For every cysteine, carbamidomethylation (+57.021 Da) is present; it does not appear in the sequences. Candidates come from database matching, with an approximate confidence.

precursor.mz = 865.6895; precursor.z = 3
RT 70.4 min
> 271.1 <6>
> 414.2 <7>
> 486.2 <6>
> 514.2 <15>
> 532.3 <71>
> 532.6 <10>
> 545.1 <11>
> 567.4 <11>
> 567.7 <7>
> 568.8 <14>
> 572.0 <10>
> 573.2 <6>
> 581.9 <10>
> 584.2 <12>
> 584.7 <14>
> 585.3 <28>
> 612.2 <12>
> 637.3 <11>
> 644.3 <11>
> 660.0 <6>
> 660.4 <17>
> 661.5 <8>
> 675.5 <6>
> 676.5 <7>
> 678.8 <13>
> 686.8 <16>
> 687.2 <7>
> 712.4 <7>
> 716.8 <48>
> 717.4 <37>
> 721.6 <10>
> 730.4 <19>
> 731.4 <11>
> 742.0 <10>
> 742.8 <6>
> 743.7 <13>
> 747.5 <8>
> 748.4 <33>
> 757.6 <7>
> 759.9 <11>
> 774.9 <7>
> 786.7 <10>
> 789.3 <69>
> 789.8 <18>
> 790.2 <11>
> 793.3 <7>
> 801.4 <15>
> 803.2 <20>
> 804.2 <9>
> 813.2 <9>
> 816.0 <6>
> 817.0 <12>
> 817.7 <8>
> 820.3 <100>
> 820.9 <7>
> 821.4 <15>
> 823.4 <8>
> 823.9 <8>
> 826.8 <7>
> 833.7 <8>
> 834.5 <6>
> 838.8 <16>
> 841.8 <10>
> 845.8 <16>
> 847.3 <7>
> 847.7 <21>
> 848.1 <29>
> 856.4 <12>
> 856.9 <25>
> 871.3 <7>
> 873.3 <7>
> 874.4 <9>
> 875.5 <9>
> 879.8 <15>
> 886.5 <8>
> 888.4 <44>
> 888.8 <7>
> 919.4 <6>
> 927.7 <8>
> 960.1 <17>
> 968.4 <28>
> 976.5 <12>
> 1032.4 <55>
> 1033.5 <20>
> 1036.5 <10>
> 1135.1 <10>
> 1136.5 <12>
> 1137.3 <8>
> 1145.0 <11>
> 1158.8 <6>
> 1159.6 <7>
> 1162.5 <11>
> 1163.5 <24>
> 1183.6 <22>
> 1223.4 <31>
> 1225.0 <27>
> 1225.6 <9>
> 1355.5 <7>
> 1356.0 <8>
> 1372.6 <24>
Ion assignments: 514.2 is b5-NH3 or y4-H2O, 532.3 is y4, 568.8 is y9²⁺, 612.2 is y10²⁺, 637.3 is b11²⁺, 660.4 is y5, 661.5 is y5 M+1, 686.8 is b12²⁺, 730.4 is b13²⁺, 789.3 is y20³⁺, 801.4 is b14-H2O²⁺, 820.3 is y6, 838.8 is b15²⁺, 845.8 is y14²⁺, 888.4 is b16²⁺, 919.4 is y7, 968.4 is b17²⁺, 976.5 is y8, 1032.4 is b18²⁺, 1135.1 is y19²⁺, 1136.5 is y9, 1145.0 is b20²⁺, 1183.6 is y20²⁺, 1223.4 is y10, 1225.0 is b21²⁺, 1372.6 is b12
Interpretation: DNPGFM[Oxidation]NLHCAVSCGVCQPQCK (confidence 0.99)
PTMs: oxidation on M6
Calculated mass: 2594.0593 Da
Precursor mass error: -4.9 ppm
Bond coverage: 13 of 21
Taxon: Prymnesium parvum
Neutral mass: 2594.047 Da

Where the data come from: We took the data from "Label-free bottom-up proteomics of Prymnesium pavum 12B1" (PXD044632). Taxon: Prymnesium parvum. Sample conditions: strain: 12B1; material: lyophilized cell pellet; extract: tryptic peptides (urea/SDS lysate). Proteolysis was carried out with trypsin. For these measurements the instrument was Orbitrap Fusion and fragmentation was done by CID. Fragment tolerance: 0.5 m/z.